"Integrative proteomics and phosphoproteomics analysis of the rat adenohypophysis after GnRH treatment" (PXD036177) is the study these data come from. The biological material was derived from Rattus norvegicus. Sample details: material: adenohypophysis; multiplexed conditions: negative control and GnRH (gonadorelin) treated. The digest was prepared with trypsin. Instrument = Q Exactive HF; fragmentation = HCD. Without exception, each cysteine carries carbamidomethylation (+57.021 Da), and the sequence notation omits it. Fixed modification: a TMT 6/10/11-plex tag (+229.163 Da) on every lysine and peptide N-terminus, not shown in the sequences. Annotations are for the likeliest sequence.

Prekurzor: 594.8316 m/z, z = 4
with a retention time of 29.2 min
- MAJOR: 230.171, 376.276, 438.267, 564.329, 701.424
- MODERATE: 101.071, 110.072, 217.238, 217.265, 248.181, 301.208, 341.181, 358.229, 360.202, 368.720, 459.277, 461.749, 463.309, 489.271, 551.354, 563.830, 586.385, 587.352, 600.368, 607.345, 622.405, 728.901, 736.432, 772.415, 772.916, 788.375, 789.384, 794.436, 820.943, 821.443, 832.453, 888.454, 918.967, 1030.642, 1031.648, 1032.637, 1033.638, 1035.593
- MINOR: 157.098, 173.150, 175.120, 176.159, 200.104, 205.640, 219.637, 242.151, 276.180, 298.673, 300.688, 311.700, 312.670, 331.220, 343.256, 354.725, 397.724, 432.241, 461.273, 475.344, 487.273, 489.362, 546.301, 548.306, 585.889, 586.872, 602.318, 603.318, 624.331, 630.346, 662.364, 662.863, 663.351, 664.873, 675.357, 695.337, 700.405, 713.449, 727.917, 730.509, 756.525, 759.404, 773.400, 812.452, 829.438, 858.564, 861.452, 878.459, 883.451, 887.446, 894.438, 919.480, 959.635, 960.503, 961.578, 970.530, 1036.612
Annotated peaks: 376.276 (y1 +K); 463.309 (y2 +S); 600.368 (y3 +H); 300.688 (y3++); 713.449 (y4 +L); 607.345 (y9++); 727.917 (y11++ +LQ); 487.273 (b2 +EQ); 624.331 (b3 +H); 312.670 (b3++); 341.181 (b4++ +G); 794.436 (b5 +L); 397.724 (b5++); 461.749 (b6++ +Q); 1035.593 (b7 +L); 675.357 (b10++ +QGE); 662.364 (y10-H2O++); 662.863 (y10-NH3++); 663.351 (b4-H2O); 602.318 (b9-NH3++); 759.404 (b12-H2O++); 331.220 (a1); 459.277 (a2); 101.071 (Imm-Q); 110.072 (Imm-H); 230.171 (tag ion)
Sequence: EQHGLQLQGEVSQLHSK [confident]
PTMs: only the fixed ones; Calculated mass: 2375.2963 Da; Bonds covered: 12 of 16; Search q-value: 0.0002; Observed mass: 2375.297 Da; Stretches of unproven order: E1-Q2, G9-E10, V11-Q13
Probably co-isolated: GWEEGVAQM(ox)SVGQR (3+), giving 175.120 (y1); 360.202 (y3); 546.301 (y5); 788.375 (b5); 887.446 (b6)